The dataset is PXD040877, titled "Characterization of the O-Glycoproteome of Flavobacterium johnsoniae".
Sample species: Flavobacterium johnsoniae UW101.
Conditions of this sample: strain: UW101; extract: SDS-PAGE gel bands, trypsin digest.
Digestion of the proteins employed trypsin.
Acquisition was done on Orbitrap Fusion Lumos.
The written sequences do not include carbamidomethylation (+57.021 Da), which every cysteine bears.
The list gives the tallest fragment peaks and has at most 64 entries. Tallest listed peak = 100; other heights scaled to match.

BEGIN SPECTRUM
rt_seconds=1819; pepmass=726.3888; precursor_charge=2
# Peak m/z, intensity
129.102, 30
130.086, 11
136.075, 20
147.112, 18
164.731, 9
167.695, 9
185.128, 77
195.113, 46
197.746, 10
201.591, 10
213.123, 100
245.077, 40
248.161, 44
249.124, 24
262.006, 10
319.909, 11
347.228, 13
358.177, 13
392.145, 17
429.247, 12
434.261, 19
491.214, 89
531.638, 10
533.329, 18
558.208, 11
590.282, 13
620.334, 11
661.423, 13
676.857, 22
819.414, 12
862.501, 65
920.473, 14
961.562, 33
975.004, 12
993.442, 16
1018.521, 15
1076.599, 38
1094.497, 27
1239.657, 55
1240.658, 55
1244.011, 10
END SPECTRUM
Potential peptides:
1. (+26)-VSYDVSNKVSVTK, probability 0.65
Peaks accounted for: 213.123: b2; 491.214: b4; 185.128: a2; 862.501: y8; 1240.658: y11 iso1; 1239.657: y11; 195.113: b2-18; 248.161: y2; 1076.599: y10; 961.562: y9; 129.102: y1-18; 136.075: imm(Y); 434.261: y4; 533.329: y5; 147.112: y1; 1018.521: b9; 358.177: b3-18; 347.228: y3; 590.282: b5; 661.423: y6; 429.247: internal-VSNK; 620.334: y11(2+); 130.086: y1-17